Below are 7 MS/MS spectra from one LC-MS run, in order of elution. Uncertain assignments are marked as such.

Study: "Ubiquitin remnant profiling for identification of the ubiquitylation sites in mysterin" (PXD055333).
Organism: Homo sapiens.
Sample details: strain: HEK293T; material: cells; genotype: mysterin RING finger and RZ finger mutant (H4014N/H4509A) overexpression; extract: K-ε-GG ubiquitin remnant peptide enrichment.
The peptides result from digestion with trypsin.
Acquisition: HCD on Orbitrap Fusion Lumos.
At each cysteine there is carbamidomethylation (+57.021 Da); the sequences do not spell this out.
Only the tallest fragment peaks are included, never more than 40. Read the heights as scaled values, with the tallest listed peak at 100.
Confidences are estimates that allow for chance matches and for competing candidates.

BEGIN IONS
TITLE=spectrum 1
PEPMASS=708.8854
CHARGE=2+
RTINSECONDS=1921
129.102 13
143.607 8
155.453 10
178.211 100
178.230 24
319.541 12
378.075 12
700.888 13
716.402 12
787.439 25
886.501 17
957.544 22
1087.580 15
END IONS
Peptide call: KAMEAVAAQGK(+114.04)AK (confidence 85%); else KAMEAVAAQGKAK(+114.04) (confidence 5%)
The site of the modification is ambiguous.
Theoretical neutral mass: 1415.7555 Da; Precursor error: +0.5 ppm; Cleavages seen: 4 of 12
Peaks accounted for, assuming the first:
m/z 129.102: y(1)-H2O
m/z 716.402: y(6)
m/z 787.439: y(7)
m/z 886.501: y(8)
m/z 957.544: y(9)

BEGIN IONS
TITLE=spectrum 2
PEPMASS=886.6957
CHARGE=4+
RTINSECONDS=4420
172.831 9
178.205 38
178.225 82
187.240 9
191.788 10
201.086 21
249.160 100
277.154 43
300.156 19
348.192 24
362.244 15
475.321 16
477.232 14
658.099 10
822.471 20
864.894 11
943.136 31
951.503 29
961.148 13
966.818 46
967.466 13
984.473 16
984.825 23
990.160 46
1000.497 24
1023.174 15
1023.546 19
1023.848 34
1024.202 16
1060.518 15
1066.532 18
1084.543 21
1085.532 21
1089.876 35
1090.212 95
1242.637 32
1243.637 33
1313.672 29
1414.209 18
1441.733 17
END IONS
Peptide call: YLAEVAAGDDK(+114.04)KGIVDQSQQAYQEAFEISKK (confidence 45%); else YLAEVAAGDDKK(+114.04)GIVDQSQQAYQEAFEISKK (confidence 40%)
The site of the modification is ambiguous.
Peaks accounted for, assuming the first:
m/z 249.160: a(2)
m/z 277.154: b(2)
m/z 300.156: internal AEV
m/z 348.192: b(3)
m/z 362.244: y(3)
m/z 475.321: y(4)
m/z 477.232: b(4)
m/z 822.471: y(7)
m/z 990.160: y(26) 3+
m/z 1023.174: y(27) 3+
m/z 1089.876: y(29) 3+
m/z 1090.212: y(29) 3+ isotope
m/z 1242.637: y(10)
m/z 1243.637: y(10) isotope
m/z 1313.672: y(11)
m/z 1441.733: y(12)

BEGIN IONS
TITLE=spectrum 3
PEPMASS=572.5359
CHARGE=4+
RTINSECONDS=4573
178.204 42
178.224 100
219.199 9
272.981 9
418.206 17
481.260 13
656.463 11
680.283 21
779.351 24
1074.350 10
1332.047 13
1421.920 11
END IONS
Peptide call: KEFSPFGTITSAK(+114.04)VMMEGGR (confidence 30%); else K(+114.04)EFSPFGTITSAKVMMEGGR (confidence 30%)
The site of the modification is ambiguous.
Peaks accounted for, assuming the first:
m/z 418.206: y(4)
m/z 680.283: y(6)
m/z 779.351: y(7)

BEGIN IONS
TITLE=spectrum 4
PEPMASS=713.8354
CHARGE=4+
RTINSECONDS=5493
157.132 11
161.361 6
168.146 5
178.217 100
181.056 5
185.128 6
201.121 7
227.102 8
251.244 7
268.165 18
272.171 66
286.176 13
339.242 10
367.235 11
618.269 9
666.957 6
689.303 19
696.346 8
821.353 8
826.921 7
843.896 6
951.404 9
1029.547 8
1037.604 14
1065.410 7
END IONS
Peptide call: ALTVPELTQQMFDAK(+114.04)NMMAACDPR (confidence 90%)
Theoretical neutral mass: 2851.3125 Da; Precursor error: -0.0 ppm; Cleavages seen: 5 of 23
Peaks accounted for:
m/z 157.132: a(2)
m/z 185.128: b(2)
m/z 201.121: internal TV
m/z 227.102: internal PE
m/z 268.165: b(3)-H2O
m/z 272.171: y(2)
m/z 286.176: b(3)
m/z 367.235: b(4)-H2O
m/z 618.269: y(5)
m/z 689.303: y(6)

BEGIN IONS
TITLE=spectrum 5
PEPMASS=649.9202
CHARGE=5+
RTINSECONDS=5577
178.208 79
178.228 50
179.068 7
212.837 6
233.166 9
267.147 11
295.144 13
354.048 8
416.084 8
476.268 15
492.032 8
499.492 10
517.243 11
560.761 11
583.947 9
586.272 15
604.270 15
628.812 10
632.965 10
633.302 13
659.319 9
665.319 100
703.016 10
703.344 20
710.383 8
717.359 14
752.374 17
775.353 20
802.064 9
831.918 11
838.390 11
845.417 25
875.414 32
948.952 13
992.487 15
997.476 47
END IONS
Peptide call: KCDISLQFFLPFSLGKEDGSGDRGDGPFR (confidence 90%)
Theoretical neutral mass: 3244.5611 Da; Precursor error: +1.1 ppm; Cleavages seen: 12 of 28
Peaks accounted for:
m/z 267.147: internal FF-CO
m/z 295.144: internal FF
m/z 476.268: y(4)
m/z 517.243: b(4)
m/z 560.761: y(11) 2+
m/z 583.947: y(17) 3+
m/z 586.272: b(5)-H2O
m/z 604.270: b(5)
m/z 632.965: y(18) 3+
m/z 633.302: y(18) 3+ isotope
m/z 665.319: y(19) 3+
m/z 703.016: y(20) 3+
m/z 703.344: y(20) 3+ isotope
m/z 717.359: b(6)
m/z 775.353: y(15) 2+
m/z 845.417: b(7)
m/z 875.414: y(17) 2+
m/z 948.952: y(18) 2+
m/z 992.487: b(8)
m/z 997.476: y(19) 2+

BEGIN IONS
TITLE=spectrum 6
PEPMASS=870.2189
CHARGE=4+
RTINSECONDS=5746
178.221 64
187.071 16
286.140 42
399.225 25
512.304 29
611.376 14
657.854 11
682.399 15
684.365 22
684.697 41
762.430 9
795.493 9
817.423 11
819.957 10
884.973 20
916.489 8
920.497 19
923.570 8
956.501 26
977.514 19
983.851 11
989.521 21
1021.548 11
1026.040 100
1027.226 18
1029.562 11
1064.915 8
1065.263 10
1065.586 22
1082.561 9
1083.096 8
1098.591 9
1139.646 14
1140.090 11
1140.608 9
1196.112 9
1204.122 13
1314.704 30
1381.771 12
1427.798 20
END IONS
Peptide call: DAVLLVFANKQDLPNAMNAAEITDKLGLHSLR (confidence 99%)
Theoretical neutral mass: 3476.8450 Da; Precursor error: +0.4 ppm; Cleavages seen: 19 of 31
Peaks accounted for:
m/z 187.071: b(2)
m/z 286.140: b(3)
m/z 399.225: b(4)
m/z 512.304: b(5)
m/z 611.376: b(6)
m/z 657.854: b(12) 2+
m/z 682.399: y(6)
m/z 684.365: y(19) 3+
m/z 684.697: y(19) 3+ isotope
m/z 762.430: y(14) 2+
m/z 795.493: y(7)
m/z 819.957: b(15) 2+
m/z 884.973: y(16) 2+
m/z 920.497: y(17) 2+
m/z 923.570: y(8)
m/z 956.501: y(26) 3+
m/z 977.514: y(18) 2+
m/z 989.521: b(28) 3+
m/z 1026.040: y(19) 2+
m/z 1027.226: y(28) 3+
m/z 1064.915: y(29) 3+
m/z 1082.561: y(20) 2+
m/z 1139.646: y(10)
m/z 1140.090: y(21) 2+
m/z 1204.122: y(22) 2+
m/z 1314.704: b(12)
m/z 1381.771: y(12)
m/z 1427.798: b(13)

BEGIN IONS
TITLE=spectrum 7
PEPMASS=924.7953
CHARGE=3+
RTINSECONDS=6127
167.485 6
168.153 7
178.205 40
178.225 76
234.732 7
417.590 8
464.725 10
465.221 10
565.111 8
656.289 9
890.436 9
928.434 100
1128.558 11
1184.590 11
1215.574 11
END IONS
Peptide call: YKIPVEADFLFAYSTVPGYYSWR (confidence 60%)
Peaks accounted for:
m/z 464.725: y(7) 2+
m/z 928.434: y(7)
m/z 1128.558: y(9)
m/z 1184.590: y(20) 2+
m/z 1215.574: y(10)